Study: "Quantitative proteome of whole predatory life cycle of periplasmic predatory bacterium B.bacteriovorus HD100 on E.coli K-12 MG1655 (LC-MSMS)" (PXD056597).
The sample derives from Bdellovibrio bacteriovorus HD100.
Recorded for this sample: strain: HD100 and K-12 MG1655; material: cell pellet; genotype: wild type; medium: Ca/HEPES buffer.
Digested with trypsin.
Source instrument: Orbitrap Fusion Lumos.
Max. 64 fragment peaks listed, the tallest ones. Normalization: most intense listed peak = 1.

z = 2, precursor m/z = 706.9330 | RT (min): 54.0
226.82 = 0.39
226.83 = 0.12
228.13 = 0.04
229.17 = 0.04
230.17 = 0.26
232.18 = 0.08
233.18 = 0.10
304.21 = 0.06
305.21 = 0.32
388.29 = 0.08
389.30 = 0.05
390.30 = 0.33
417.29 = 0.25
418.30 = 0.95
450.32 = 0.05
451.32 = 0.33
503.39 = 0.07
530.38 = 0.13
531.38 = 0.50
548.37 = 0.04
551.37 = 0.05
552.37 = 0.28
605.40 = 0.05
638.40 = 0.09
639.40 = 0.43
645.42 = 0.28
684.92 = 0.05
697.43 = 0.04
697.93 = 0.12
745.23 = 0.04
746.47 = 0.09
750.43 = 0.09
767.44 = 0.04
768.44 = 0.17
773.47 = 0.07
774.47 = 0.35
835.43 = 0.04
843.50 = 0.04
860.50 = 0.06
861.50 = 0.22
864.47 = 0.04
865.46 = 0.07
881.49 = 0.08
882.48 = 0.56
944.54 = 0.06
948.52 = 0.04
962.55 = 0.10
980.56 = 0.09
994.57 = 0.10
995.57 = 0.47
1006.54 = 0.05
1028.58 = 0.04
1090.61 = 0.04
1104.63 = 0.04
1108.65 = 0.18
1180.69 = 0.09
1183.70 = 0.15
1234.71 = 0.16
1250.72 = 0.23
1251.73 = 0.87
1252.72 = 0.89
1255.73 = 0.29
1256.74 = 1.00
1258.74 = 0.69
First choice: (tmtpro)-LINESTK(tmtpro) - very high
Modifications: a TMTpro tag on the N-terminus and a TMTpro tag on K7; Chemical formula: C50[13C]14H111N11[15N]4O19; Theoretical neutral mass: 1411.8532 Da; Precursor mass error: -1.2 ppm; Explained intensity: 45%; Bond coverage: 6 of 6; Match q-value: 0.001; Protein's organism: Bdellovibrio bacteriovorus; Measured neutral mass: 1411.851 Da
Fragment assignments:
418.30 b1
882.48 y5
531.38 b2
995.57 y6
639.40 y3
774.47 b4
390.30 a1
451.32 y1
305.21 whole tag
645.42 b3
552.37 y2
861.50 b5
768.44 y4
697.93 parent-H2O^2+
962.55 b6
746.47 a4
750.43 y4-H2O
865.46 y5-NH3
503.39 a2
944.54 b6-H2O
843.50 b5-H2O
228.13 internal IN
864.47 y5-H2O